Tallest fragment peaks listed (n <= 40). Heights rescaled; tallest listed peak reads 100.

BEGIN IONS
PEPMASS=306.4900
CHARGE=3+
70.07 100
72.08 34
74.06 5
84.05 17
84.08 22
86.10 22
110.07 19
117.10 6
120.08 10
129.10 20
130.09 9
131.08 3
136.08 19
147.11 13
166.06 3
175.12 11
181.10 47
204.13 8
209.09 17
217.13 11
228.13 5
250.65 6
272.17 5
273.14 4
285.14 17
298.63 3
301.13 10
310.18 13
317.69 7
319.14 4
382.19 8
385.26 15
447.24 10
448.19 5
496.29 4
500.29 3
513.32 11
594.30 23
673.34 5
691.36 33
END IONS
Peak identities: [(147.11, "y1 +K"), (74.06, "y1^2"), (310.18, "y2 +Y"), (447.24, "y3 +H"), (594.30, "y4 +F"), (691.36, "y5 +P"), (129.10, "y1-H2O"), (130.09, "y1-NH3"), (209.09, "b2-H2O"), (273.14, "internal HY-CO"), (285.14, "internal FH"), (301.13, "internal HY"), (382.19, "internal PFH"), (70.07, "imm. P"), (84.05, "imm. E-H2O"), (84.08, "imm. K-NH3"), (110.07, "imm. H"), (120.08, "imm. F"), (136.08, "imm. Y")]
Interpretation: EPPFHYK
Probability correct: 99%
Other candidates: -
Mass error: +4.2 ppm
Intensity explained: 63%
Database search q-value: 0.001
Organism: Sordaria macrospora

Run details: The sample analysed here came from Sordaria macrospora. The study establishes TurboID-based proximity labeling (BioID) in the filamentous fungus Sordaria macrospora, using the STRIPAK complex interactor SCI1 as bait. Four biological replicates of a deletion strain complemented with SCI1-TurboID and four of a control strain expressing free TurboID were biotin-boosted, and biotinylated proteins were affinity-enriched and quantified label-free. Sample details: material: mycelium; medium: Sordaria Westergaard's medium with 50 nM biotin and 40 mg/L arginine; time: 4 days growth; treatment: biotin boost 10 µM, 30 min; extract: biotin affinity purification (Strep-Tactin). Digestion of the proteins employed trypsin. The mass spectrometer was Q Exactive HF. Fragment m/z values are singly charged equivalents where a charge could be assigned, and as recorded otherwise.